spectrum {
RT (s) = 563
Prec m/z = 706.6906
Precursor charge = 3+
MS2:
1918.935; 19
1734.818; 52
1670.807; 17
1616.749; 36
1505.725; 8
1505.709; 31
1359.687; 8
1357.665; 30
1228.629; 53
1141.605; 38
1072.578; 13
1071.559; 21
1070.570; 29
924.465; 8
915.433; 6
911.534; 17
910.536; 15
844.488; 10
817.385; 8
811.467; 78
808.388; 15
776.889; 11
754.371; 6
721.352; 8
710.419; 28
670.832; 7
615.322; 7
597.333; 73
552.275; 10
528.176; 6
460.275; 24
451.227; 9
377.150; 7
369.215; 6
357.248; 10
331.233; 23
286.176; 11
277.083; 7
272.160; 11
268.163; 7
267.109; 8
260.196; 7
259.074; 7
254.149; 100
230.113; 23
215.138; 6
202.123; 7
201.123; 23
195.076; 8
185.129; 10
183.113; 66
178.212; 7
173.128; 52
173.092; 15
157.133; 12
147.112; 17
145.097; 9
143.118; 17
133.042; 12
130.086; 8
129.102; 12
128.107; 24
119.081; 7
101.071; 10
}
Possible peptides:
1. VTALTQM[+15.9949]ESAC[+57.0215]VTIHEALK - confident, 99%
Modifications: oxidation on M7 and carbamidomethylation on C11; Formula: C89H152N24O31S2; Matched intensity: 70%; Order taken from the database: V1-T2, L4-M7
Annotated peaks: y1 = 147.112, y2 = 260.196, y3 = 331.233, y4 = 460.275, y5 = 597.333, y6 = 710.419, y7 = 811.467, y8 = 910.536, y9 = 1070.570, y10 = 1141.605, y11 = 1228.629, y12 = 1357.665, b2 = 201.123, b3 = 272.160, y1-H2O = 129.102, y1-NH3 = 130.086, y12-NH3++ = 670.832, y16-NH3++ = 915.433, b2-H2O = 183.113, b3-H2O = 254.149, a2 = 173.128, internal TA-CO = 145.097, internal AL-CO = 157.133, internal TA = 173.092, internal AL = 185.129, internal LT = 215.138, internal TQ = 230.113, internal M[+15.9949]E-H2O = 259.074, internal HE = 267.109, internal TAL-H2O = 268.163, internal M[+15.9949]E = 277.083, internal TAL = 286.176, internal TQM[+15.9949] = 377.150, internal IHEA = 451.227, immonium Q = 101.071, immonium C(cam) = 133.042, y8 isotope = 911.534

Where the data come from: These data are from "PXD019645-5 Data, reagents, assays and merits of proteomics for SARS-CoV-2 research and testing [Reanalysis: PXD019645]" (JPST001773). Enzymatic digestion was performed using trypsin. Instrument | Orbitrap Fusion Lumos.